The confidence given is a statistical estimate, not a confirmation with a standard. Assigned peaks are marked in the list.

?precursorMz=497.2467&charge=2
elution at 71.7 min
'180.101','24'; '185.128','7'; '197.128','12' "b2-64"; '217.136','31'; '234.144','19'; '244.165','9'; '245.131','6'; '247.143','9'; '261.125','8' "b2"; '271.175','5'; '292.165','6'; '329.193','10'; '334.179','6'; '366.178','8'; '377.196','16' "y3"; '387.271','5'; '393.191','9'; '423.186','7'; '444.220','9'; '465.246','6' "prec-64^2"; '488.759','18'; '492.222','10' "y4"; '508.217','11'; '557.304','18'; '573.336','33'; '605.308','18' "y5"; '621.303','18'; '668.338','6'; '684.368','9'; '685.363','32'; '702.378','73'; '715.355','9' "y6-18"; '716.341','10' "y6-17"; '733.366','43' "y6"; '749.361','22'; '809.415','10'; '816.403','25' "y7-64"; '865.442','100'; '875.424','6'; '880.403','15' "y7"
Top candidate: IM[+15.9949]QLDAMR
ID confidence: 0.99
Mods: oxidation on M2 | Formula: C40H72N12O13S2 | Monoisotopic mass: 992.4783 Da | Mass error: +0.5 ppm | Protein: Ribulose-phosphate 3-epimerase (rpe, Q8KBW2) | Location: 159-166 | Precursor neutral mass: 992.479 Da

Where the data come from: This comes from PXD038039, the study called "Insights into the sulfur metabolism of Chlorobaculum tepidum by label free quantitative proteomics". Taxonomy: Chlorobaculum tepidum TLS. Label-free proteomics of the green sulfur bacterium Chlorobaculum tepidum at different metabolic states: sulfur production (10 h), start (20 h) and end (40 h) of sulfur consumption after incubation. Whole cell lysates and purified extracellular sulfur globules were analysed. Experimental condition: material: whole cell lysate; time: 40 hours post incubation. Proteolytic enzyme: trypsin. Fragmentation was done with HCD.